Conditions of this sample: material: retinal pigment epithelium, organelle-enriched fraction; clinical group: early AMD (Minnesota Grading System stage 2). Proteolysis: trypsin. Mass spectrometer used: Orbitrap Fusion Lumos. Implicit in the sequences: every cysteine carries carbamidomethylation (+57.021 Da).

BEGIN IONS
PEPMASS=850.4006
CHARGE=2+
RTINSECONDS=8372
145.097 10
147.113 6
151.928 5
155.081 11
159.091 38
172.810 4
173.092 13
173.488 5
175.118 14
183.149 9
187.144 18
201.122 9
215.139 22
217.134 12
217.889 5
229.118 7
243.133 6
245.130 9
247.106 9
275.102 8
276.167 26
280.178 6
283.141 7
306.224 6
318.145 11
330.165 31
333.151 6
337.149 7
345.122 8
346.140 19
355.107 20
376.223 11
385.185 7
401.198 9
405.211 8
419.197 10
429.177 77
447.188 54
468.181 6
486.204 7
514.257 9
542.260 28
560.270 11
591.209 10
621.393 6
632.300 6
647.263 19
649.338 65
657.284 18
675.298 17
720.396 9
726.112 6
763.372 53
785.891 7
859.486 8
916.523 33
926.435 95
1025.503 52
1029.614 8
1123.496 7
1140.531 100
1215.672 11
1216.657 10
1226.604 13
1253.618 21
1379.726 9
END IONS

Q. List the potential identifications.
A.
- (-17.03)-QYATLDVYNPFETR (confidence 99%)

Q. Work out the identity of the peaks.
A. 1140.531: y9 | 926.435: y7 | 429.177: b4-H2O | 447.188: b4 | 763.372: y6 | 1025.503: y8 | 330.165: int(TLD) | 542.260: b5-H2O | 276.167: y2 | 215.139: int(TL) | 1253.618: y10 | 346.140: b3 | 657.284: b6-H2O | 187.144: int(TL-CO) | 675.298: b6 | 175.118: y1 | 173.092: int(AT) | 217.134: int(PF-CO) | 560.270: b5 | 155.081: int(AT-H2O) | 318.145: a3 | 145.097: int(AT-CO) | 201.122: int(LD-CO) | 245.130: int(PF) | 247.106: a2 | 405.211: y3 | 275.102: b2 | 1123.496: y9-NH3 | 229.118: int(LD) | 632.300: y5-NH3

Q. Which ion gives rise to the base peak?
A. m/z 1140.531 = y9; the last 9 residues (DVYNPFETR), charge 1+.